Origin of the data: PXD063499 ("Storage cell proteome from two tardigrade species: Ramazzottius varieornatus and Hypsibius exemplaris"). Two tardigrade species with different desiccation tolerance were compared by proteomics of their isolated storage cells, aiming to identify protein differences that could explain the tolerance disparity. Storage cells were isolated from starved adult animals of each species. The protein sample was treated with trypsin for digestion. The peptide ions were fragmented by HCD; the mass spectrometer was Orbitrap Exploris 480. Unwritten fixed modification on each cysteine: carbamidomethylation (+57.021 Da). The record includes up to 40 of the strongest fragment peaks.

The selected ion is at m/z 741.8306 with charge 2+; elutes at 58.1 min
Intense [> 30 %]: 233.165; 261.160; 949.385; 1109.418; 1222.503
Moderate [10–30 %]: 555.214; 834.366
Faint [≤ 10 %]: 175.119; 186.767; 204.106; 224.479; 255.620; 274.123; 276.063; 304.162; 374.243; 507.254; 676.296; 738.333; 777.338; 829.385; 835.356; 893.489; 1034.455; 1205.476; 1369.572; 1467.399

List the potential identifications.
IFICDGTNEEER
P(correct): 0.99

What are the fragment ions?
1109.418 = y9+, 261.160 = b2+, 233.165 = a2+, 1222.503 = y10+, 949.385 = y8+, 834.366 = y7+, 555.214 = y9++, 676.296 = y5+, 175.119 = y1+, 1369.572 = y11+, 374.243 = b3+, 274.123 = IC internal, 777.338 = y6+, 1205.476 = y10-NH3+, 276.063 = CD internal, 304.162 = y2+

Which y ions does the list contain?
y1, y2, y5, y6, y7, y8, y9, y10 and y11.